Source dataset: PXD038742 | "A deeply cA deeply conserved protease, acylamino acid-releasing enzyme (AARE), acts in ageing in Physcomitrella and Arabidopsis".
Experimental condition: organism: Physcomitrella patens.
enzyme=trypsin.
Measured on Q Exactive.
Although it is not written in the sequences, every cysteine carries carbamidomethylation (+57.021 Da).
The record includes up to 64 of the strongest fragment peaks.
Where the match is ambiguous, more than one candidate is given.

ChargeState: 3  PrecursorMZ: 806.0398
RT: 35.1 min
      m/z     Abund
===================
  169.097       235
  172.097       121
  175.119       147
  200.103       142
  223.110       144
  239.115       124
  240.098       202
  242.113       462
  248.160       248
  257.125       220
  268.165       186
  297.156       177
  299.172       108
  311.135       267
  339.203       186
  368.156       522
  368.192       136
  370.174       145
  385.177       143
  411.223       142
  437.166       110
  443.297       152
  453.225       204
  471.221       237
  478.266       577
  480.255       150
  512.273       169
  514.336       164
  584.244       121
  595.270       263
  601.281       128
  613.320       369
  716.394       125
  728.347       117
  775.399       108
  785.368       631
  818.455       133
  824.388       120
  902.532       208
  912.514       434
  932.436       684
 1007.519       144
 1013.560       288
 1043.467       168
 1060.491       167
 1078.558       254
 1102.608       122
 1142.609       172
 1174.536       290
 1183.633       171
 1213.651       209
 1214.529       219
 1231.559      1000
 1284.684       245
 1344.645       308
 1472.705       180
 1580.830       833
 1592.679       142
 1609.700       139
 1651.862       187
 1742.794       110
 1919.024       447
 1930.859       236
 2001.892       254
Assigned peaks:
* 242.113 = b2+
* 248.160 = y2+
* 299.172 = int GALG
* 370.174 = b3+
* 411.223 = y3+
* 471.221 = b4+
* 512.273 = y4+
* 613.320 = y5+
* 728.347 = y6+
* 785.368 = y7+
* 932.436 = y8+
* 1043.467 = y9-NH3+
* 1060.491 = y9+
* 1174.536 = y10+
* 1214.529 = y11-NH3+
* 1231.559 = y11+
* 1344.645 = y12+
* 1472.705 = y14+
Shortlist:
1) [Acetyl]-AQQTGGGGTGSGALGNQFGDTTYTK [0.99]
Modified residues: acetylation on the N-terminus; Elemental formula: C100H154N30O40; Calculated mass: 2415.0939 Da; Backbone bonds with an ion: 15 of 24; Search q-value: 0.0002; Order not fixed by the main ion series: A1-Q2, G5-S11, G12-A13, T24-K25